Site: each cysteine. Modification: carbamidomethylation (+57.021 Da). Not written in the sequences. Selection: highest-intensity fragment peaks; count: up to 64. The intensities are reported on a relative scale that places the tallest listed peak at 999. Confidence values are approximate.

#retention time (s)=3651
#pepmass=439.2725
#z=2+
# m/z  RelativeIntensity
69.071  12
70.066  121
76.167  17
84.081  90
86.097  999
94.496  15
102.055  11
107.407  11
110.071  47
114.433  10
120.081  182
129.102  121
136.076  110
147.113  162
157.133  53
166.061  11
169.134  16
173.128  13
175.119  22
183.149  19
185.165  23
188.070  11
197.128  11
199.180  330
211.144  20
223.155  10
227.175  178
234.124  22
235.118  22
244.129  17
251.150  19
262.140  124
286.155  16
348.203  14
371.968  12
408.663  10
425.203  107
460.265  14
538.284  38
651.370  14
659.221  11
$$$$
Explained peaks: 86.097 [Imm-L/I], 199.180 [a2], 227.175 [b2], 147.113 [y1], 262.140 [y2], 129.102 [y1-H2O], 136.076 [Imm-Y], 425.203 [y3], 84.081 [Imm-K-NH3], 538.284 [y4], 244.129 [y2-H2O], 651.370 [y5]
ID: ILLIYDK (prob. 0.98)
Calculated monoisotopic mass: 876.5321 Da; Bonds covered: 5 of 6; From protein: rDNA transcriptional regulator POL5 (POL5, P39985); Location: 200-206; Observed mass: 876.530 Da; Order not shown by the fragments: none

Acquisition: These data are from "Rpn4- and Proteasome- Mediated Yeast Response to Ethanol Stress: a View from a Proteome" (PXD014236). The sample originates from Saccharomyces cerevisiae. The peptides result from digestion with trypsin. Spectrometer: Q Exactive HF.